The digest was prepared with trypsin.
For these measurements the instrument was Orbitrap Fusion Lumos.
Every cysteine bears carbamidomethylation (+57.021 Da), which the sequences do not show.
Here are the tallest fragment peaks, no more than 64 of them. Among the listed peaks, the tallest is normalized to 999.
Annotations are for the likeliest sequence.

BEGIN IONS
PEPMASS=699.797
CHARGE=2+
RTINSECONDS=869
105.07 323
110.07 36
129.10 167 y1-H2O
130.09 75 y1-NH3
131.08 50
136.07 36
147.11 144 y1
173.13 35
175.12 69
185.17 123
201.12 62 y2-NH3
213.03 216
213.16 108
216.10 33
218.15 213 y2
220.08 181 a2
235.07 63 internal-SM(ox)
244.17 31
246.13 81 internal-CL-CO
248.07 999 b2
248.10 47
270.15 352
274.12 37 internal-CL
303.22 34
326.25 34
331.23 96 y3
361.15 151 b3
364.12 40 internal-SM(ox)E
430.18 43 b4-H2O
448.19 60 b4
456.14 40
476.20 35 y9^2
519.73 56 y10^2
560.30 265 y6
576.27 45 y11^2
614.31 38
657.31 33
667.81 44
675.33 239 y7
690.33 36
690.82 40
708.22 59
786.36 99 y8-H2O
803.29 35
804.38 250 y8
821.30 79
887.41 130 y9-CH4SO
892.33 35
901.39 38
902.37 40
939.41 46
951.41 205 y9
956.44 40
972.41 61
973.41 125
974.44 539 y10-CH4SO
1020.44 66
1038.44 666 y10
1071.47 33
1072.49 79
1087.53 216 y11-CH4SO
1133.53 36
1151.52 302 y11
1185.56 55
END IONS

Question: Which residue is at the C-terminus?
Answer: That is lysine (K).

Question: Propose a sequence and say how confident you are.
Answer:
- SCLSM(ox)EDGGDIAK (0.99)

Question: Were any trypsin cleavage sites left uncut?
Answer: None present.

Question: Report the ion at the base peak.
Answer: Peak at m/z 248.07, assigned b2: the first 2 residues (SC), charge 1+.